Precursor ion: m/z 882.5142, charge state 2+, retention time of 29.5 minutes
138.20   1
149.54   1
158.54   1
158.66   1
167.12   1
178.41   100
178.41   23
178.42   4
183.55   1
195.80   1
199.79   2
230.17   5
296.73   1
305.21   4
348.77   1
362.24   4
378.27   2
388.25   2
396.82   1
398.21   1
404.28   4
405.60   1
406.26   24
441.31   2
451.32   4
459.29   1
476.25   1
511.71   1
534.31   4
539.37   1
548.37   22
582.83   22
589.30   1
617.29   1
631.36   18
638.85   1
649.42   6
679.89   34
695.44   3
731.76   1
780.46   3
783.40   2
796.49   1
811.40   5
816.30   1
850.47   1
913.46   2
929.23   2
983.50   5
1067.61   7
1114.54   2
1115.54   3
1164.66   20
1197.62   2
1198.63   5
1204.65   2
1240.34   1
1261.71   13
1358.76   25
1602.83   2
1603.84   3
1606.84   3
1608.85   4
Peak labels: 451.32 y1 +K(tmtpro), 548.37 y2 +P, 695.44 y3 +F, 796.49 y4 +T, 1067.61 y7 +PSS, 534.31 y7(2+), 1164.66 y8 +P, 582.83 y8(2+), 1261.71 y9 +P, 631.36 y9(2+), 1358.76 y10 +P, 679.89 y10(2+), 406.26 b1 +(tmtpro)-T, 378.27 a1, 476.25 internal PPPPS, 617.29 internal PPSSTF, 305.21 intact tag
Candidates: {"(tmtpro)-TPPPPSSTFPK(tmtpro)": "99%"}
Explained intensity: 49% | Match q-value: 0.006 | Precursor neutral mass: 1763.014 Da | Order not shown by the fragments: P5-S7

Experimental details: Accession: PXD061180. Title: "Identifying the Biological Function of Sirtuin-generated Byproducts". Taxon: Homo sapiens. Proteins were subjected to digestion with trypsin. The instrument in this experiment was Orbitrap Fusion Lumos; ions were fragmented by HCD.